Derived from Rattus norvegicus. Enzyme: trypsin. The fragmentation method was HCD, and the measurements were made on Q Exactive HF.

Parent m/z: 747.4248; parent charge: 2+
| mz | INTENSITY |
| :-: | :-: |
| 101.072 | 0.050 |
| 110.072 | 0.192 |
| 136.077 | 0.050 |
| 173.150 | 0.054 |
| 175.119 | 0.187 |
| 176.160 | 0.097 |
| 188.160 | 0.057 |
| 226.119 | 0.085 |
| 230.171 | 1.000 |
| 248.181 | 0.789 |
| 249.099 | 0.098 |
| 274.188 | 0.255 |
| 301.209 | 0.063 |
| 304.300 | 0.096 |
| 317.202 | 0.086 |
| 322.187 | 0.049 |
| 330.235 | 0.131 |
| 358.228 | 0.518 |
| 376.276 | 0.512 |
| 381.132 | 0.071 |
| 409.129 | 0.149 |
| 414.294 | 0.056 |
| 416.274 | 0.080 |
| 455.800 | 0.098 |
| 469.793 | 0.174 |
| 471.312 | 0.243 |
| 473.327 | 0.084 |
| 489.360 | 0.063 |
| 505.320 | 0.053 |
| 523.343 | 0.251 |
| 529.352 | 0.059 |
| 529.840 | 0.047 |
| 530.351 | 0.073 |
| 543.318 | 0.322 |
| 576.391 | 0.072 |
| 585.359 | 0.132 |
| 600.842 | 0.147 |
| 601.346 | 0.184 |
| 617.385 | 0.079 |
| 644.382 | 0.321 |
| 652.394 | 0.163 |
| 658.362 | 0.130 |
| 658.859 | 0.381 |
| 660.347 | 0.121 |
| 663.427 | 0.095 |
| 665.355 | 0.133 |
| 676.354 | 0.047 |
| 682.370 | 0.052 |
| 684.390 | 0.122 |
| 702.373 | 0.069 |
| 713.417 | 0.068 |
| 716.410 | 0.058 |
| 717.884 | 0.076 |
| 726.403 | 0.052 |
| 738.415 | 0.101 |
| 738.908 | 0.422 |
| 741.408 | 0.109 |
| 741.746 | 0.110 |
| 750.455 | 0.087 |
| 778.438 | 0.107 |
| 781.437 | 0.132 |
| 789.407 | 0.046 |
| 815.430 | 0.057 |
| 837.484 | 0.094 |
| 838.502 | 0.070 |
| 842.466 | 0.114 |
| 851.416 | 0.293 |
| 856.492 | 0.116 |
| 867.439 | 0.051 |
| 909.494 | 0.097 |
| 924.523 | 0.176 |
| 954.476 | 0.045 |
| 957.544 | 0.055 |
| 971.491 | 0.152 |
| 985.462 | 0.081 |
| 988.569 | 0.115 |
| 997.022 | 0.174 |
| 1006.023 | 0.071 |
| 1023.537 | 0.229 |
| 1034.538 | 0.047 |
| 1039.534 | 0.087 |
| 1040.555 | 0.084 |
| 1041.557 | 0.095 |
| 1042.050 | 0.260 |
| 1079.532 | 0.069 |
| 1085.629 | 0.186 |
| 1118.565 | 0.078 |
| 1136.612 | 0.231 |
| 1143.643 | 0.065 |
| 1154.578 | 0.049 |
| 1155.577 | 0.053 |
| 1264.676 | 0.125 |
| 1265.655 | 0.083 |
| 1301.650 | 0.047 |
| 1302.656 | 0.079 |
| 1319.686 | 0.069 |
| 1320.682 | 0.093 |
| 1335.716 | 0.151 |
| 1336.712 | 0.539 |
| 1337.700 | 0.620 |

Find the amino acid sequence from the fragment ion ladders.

Precursor m/z = 747.4248, charge = 2+, neutral mass = 1492.835 Da.

y ions in order from the C-terminus, measured from water plus a proton (19.018):
y1 376.276: +357.258 = K(+229.16)
y2 523.343: +147.067 = F
y3 652.394: +129.051 = E
y4 781.437: +129.043 = E
y5 909.494: +128.057 = Q
y6 1023.537: +114.043 = N
y7 1136.612: +113.075 = L/I
Interval from the last y ion to the full peptide (MH+): 357.23 = Q with the terminal +229.16

b series (read from the N-terminus; start 1.007, a proton):
b1 358.228: +357.221 = Q with the terminal +229.16
b2 471.312: +113.084 = L/I
b3 585.359: +114.047 = N
b4 713.417: +128.058 = Q
b5 842.466: +129.049 = E
b6 971.491: +129.025 = E
b7 1118.565: +147.074 = F
Taking water and the last b ion from MH+ leaves 357.27 = K(+229.16)

Matched to (+229.16)-QINQEEFK(+229.16), 1492.829 Da calc. Note that the steps do not separate L from I.

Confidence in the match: 99%
Fragment assignments:
immonium Q	101.072
whole tag	230.171
a1	330.235
b1	358.228
y1	376.276
b2	471.312
y2	523.343
b3	585.359
y3	652.394
b4	713.417
precursor-H2O^2	738.415
precursor-NH3^2	738.908
y4	781.437
b5	842.466
y5	909.494
b6-NH3	954.476
b6	971.491
y6	1023.537
b7	1118.565
y7	1136.612
Probably mixed in: (+229.16)-SVIDYQTHFR, 2+, precursor 747.90. Ions: y1 175.119, y2 322.187, b2 416.274, b3 529.352, b4 644.382, y6 851.416, y8 1079.532, b9 1320.682